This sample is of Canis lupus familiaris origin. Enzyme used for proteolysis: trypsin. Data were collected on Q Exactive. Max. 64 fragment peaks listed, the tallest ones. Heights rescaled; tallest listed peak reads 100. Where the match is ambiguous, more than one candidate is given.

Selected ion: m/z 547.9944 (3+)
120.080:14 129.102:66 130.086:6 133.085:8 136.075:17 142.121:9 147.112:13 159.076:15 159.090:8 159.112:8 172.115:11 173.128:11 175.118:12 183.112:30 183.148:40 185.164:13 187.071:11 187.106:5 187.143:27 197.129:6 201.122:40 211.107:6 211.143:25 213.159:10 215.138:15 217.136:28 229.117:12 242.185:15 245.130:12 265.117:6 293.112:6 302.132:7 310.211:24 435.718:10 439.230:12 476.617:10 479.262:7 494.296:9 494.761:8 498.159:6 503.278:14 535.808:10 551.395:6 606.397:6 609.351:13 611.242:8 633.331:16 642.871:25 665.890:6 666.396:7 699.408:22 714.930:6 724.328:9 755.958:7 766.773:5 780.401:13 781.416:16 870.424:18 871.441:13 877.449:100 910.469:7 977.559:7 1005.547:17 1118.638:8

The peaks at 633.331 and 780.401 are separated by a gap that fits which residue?
Gap: 147.070 | Match: phenylalanine (F) | Residue mass: 147.068

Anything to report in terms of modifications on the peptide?
No, there is none to report.

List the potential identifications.
LTPLVLKPFGNSISR
Est. probability: 99%

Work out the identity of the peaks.
y1 (175.118), y6 (633.331), y7 (780.401), y8 (877.449), y8^2+ (439.230), y9 (1005.547), y9^2+ (503.278), y10 (1118.638), y11^2+ (609.351), y12^2+ (665.890), y13^3+ (476.617), b2 (215.138), y9-NH3^2+ (494.761), b2-H2O (197.129), a2 (187.143), PLV internal (310.211), PLVLK internal (551.395), imm. F (120.080), y12^2+ isotope (666.396)